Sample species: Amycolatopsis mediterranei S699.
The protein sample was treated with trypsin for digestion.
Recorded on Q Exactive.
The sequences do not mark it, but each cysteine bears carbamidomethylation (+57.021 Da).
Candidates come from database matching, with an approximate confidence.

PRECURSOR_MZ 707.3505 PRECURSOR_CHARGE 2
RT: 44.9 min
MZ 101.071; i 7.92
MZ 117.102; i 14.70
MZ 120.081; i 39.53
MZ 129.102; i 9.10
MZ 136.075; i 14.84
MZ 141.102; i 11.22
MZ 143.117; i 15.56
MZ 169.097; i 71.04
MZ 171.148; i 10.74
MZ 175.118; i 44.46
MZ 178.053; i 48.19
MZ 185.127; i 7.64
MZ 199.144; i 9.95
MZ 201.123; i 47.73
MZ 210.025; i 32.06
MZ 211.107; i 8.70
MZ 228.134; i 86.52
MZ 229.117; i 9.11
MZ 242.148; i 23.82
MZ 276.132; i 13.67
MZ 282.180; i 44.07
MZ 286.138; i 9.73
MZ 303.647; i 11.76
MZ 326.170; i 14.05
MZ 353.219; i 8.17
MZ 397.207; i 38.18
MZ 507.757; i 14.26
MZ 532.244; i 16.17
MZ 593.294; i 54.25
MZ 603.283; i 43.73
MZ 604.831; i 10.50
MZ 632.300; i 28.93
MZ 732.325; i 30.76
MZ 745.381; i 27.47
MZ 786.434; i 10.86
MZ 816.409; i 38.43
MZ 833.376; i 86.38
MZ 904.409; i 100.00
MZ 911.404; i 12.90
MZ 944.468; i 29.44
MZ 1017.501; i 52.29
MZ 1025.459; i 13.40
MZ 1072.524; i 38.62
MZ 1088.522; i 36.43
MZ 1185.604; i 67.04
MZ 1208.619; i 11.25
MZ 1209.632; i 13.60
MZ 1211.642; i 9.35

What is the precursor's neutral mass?
Using (m/z − 1.00728) × 2, the mass is 1412.686 Da.

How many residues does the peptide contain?
Length: 14 residues.

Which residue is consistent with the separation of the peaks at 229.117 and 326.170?
The gap amounts to 97.053; the matching residue is proline (P) at residue mass 97.053.

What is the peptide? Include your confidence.
DLPALATEAGNADR (99%)

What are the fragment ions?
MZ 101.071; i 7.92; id n/a
MZ 117.102; i 14.70; id n/a
MZ 120.081; i 39.53; id n/a
MZ 129.102; i 9.10; id n/a
MZ 136.075; i 14.84; id n/a
MZ 141.102; i 11.22; id internal PA-CO
MZ 143.117; i 15.56; id n/a
MZ 169.097; i 71.04; id internal PA
MZ 171.148; i 10.74; id n/a
MZ 175.118; i 44.46; id y1
MZ 178.053; i 48.19; id n/a
MZ 185.127; i 7.64; id internal AL
MZ 199.144; i 9.95; id n/a
MZ 201.123; i 47.73; id a2
MZ 210.025; i 32.06; id n/a
MZ 211.107; i 8.70; id b2-H2O
MZ 228.134; i 86.52; id n/a
MZ 229.117; i 9.11; id b2
MZ 242.148; i 23.82; id n/a
MZ 276.132; i 13.67; id n/a
MZ 282.180; i 44.07; id internal LPA
MZ 286.138; i 9.73; id n/a
MZ 303.647; i 11.76; id n/a
MZ 326.170; i 14.05; id b3
MZ 353.219; i 8.17; id internal PALA
MZ 397.207; i 38.18; id b4
MZ 507.757; i 14.26; id n/a
MZ 532.244; i 16.17; id y5
MZ 593.294; i 54.25; id y12^2
MZ 603.283; i 43.73; id y6
MZ 604.831; i 10.50; id n/a
MZ 632.300; i 28.93; id n/a
MZ 732.325; i 30.76; id y7
MZ 745.381; i 27.47; id n/a
MZ 786.434; i 10.86; id n/a
MZ 816.409; i 38.43; id n/a
MZ 833.376; i 86.38; id y8
MZ 904.409; i 100.00; id y9
MZ 911.404; i 12.90; id n/a
MZ 944.468; i 29.44; id n/a
MZ 1017.501; i 52.29; id y10
MZ 1025.459; i 13.40; id n/a
MZ 1072.524; i 38.62; id n/a
MZ 1088.522; i 36.43; id y11
MZ 1185.604; i 67.04; id n/a
MZ 1208.619; i 11.25; id n/a
MZ 1209.632; i 13.60; id n/a
MZ 1211.642; i 9.35; id n/a

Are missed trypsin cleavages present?
None were missed.